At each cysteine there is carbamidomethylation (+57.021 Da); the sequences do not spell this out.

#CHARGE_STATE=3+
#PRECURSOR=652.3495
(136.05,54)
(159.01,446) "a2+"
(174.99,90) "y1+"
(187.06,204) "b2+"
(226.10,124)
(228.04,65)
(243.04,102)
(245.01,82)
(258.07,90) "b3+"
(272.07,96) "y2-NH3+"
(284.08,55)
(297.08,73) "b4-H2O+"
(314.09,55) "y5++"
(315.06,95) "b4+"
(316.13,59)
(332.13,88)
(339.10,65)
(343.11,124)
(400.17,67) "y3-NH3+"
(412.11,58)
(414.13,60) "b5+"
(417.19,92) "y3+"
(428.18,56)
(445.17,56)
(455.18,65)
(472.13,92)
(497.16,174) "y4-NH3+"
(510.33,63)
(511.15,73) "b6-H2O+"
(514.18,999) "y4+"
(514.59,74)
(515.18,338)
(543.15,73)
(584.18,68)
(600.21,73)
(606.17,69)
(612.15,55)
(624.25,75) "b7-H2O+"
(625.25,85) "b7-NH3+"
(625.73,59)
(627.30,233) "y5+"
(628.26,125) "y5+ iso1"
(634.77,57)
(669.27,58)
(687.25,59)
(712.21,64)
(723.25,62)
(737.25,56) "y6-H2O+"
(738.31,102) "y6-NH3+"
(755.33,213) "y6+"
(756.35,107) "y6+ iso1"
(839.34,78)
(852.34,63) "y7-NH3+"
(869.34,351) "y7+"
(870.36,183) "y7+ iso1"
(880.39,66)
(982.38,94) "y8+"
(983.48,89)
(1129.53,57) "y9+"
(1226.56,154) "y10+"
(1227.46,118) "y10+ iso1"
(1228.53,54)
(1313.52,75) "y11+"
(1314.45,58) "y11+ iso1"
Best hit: SVAGVDISPFINQLPQNR
Confidence: firm
PTMs: none
Elemental formula: C86H139N25O27
Precursor error: -0.3 ppm
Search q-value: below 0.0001
Order not shown by the fragments: S1-V2, D6-I7, Q16-N17

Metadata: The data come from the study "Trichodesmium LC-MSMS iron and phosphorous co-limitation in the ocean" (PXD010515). Sample: Trichodesmium erythraeum IMS101. Sample conditions: strain: IMS101. Enzyme: trypsin. Instrument | Orbitrap Fusion. Fragment masses are of low resolution, good to about 0.5 m/z.